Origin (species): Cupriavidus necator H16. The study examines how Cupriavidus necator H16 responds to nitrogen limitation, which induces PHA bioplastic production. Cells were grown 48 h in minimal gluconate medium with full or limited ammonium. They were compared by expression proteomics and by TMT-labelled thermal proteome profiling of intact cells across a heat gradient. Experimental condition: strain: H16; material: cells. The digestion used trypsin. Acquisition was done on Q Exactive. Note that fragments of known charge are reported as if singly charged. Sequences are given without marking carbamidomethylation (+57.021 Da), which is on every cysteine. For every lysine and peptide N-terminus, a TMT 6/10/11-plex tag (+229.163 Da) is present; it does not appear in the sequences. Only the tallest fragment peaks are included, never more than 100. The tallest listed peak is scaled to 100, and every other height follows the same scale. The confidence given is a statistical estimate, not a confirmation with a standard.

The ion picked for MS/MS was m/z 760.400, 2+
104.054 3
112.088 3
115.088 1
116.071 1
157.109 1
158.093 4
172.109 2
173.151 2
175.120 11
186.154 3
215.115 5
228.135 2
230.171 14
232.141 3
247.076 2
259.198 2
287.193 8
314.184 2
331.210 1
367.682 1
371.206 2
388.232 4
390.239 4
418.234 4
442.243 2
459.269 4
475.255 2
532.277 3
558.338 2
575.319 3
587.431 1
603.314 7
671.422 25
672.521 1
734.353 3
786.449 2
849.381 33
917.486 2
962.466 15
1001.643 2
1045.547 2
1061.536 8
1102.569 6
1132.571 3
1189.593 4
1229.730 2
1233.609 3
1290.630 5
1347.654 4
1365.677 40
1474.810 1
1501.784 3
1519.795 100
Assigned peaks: 175.120 y(1) +R; 232.141 y(2) +G; 331.210 y(3) +V; 388.232 y(4) +G; 459.269 y(5) +A; 558.338 y(6) +V; 671.422 y(7) +L; 786.449 y(8) +D; 917.486 y(9) +M; 1045.547 y(11) +GA; 1102.569 y(12) +G; 1233.609 y(13) +M; 287.193 b(1) +G; 418.234 b(2) +M; 475.255 b(3) +G; 532.277 b(4) +G; 603.314 b(5) +A; 734.353 b(6) +M; 849.381 b(7) +D; 962.466 b(8) +L; 1061.536 b(9) +V; 1132.571 b(10) +A; 1189.593 b(11) +G; 157.109 y(1)-H2O; 158.093 y(1)-NH3; 215.115 y(2)-NH3; 314.184 y(3)-NH3; 371.206 y(4)-NH3; 442.243 y(5)-NH3; 259.198 a(1); 390.239 a(2); 575.319 a(5); 1519.795 parent; 228.135 int(VAG); 247.076 int(MD); 104.054 imm M; 112.088 imm R-NH3; 230.171 whole tag
Call: GMGGAMDLVAGVGR [almost certain]
Chemical formula: C60[13C]4H111N18[15N]O19S2 | Calculated mass: 1518.7850 Da | Matched intensity: 81% | Backbone bonds with an ion: 13 of 13 | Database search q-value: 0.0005 | Source protein: CoA transferase subunit B (H16_A1332, Q0KBZ9) | Location: 125-138 | Precursor neutral mass: 1518.785 Da | Residues whose order the peaks leave open: none